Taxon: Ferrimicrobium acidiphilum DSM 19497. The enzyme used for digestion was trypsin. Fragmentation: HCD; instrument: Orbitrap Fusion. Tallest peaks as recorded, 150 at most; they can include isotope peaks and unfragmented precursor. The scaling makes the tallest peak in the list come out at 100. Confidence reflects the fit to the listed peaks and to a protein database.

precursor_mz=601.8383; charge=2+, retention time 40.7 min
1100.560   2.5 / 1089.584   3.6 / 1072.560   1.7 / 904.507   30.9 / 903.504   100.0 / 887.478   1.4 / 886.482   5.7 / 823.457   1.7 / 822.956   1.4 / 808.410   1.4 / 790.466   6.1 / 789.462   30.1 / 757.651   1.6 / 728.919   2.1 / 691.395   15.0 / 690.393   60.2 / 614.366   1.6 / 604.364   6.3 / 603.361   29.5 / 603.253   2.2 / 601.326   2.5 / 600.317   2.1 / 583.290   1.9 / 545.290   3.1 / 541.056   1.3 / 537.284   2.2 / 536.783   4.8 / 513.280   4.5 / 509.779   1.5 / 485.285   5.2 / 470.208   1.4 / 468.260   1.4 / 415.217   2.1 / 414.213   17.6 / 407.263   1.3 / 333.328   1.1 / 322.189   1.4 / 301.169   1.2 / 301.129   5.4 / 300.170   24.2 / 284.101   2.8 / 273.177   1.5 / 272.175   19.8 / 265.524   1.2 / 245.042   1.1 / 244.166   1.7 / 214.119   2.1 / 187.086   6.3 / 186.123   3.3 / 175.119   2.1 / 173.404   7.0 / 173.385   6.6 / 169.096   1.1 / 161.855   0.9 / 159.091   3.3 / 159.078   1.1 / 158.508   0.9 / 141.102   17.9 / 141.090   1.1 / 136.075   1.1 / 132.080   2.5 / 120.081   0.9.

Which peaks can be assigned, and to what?
ion	m/z
y1 +R	175.119
y2 +F	322.189
y6	690.393
y7 +V	789.462
y8 +N	903.504
y9 +W	1089.584
y9²⁺	545.290
b2 +LW	300.170
b3 +N	414.213
b4 +V	513.280
y8-NH3	886.482
y9-NH3	1072.560
y9-NH3²⁺	536.783
b5-NH3	583.290
a2	272.175
a4	485.285
internal PA-CO	141.102
internal PA	169.096
internal NV-CO	186.123
internal NV	214.119
internal WN	301.129
F immonium	120.081
W immonium	159.091
a2+i	273.177
b3+i	415.217
y9-NH3²⁺+i	537.284
y6+i	691.395
y7+i	790.466
y8-NH3+i	887.478
y8+i	904.507

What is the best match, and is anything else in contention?
LWNVSPALFR (prob. 99%)

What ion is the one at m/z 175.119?
Peak m/z 175.119 -> y1: the last residue (R), charge 1+.

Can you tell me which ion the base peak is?
The peak at m/z 903.504 belongs to y8, i.e. the last 8 residues (NVSPALFR), charge 1+.

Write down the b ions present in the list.
b2, b3 and b4.

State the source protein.
Heme A synthase (ctaA2, A0A0D8FQR8), residues 11 to 20.